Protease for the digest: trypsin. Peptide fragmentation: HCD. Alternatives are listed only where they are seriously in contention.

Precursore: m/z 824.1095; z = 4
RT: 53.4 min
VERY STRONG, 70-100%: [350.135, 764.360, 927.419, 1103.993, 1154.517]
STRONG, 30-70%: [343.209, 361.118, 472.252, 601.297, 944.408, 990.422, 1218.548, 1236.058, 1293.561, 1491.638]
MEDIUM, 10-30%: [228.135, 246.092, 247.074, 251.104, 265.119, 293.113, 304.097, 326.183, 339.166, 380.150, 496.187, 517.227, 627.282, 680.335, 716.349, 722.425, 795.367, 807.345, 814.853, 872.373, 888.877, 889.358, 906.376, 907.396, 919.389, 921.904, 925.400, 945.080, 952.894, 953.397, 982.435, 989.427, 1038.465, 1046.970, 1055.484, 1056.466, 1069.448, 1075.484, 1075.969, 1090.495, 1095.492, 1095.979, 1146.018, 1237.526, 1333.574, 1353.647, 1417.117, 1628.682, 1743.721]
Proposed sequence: GYELGGMDYTGGIHVDHGTDYQYYEEPAR
Reliability: 99%
Modifications: none
Formula: C145H201N37O50S
Calculated monoisotopic mass: 3292.4044 Da
Precursor error: +1.4 ppm
Explained intensity: 74%
Bond coverage: 23 of 28
Order not shown by the fragments: G1-E3, G18-T19, P27-R29
Ion assignments:
mz,ion
764.360,y6
927.419,y7
350.135,b3
1154.517,y20++
1103.993,y19++
601.297,y5
343.209,y3
472.252,y4
990.422,y16++
1218.548,y9
361.118,internal-GGMD
1236.058,y21++
1491.638,y12
944.408,y25+++
1293.561,y22++
1628.682,y13
1055.484,y8
1743.721,y14
304.097,internal-GMD
1075.484,y18++
1146.018,y20-NH3++
1038.465,y8-NH3
326.183,y3-NH3
906.376,y23+++
265.119,internal-YT
1095.492,y19-NH3++
293.113,internal-YE
925.400,y24+++
814.853,y13++
921.904,y15++
1333.574,y10
246.092,internal-GGM
872.373,y14++
247.074,internal-MD
228.135,internal-LGG
1046.970,y17++
1069.448,b10-H2O